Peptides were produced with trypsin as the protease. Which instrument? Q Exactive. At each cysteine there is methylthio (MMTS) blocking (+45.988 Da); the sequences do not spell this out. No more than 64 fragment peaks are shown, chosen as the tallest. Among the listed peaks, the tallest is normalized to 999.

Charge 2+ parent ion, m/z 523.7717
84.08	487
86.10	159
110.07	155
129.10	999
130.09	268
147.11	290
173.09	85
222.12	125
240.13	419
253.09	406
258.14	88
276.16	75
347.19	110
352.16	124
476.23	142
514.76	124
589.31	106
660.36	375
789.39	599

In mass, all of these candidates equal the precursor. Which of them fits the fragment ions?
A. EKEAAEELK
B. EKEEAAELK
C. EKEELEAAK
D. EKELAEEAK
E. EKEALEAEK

It is E, EKEALEAEK. b and y ions that find a matching peak: 5 for A, 4 for B, 4 for C, 6 for D and 8 for E.

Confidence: confident, 99%
Matched peaks: Imm-K-NH3 (84.08), Imm-L/I (86.10), y1-H2O+ (129.10), y1-NH3+ (130.09), y1+ (147.11), b2-H2O+ (240.13), b2+ (258.14), y2+ (276.16), y3+ (347.19), y4+ (476.23), parent-H2O++ (514.76), y5+ (589.31), y6+ (660.36), y7+ (789.39)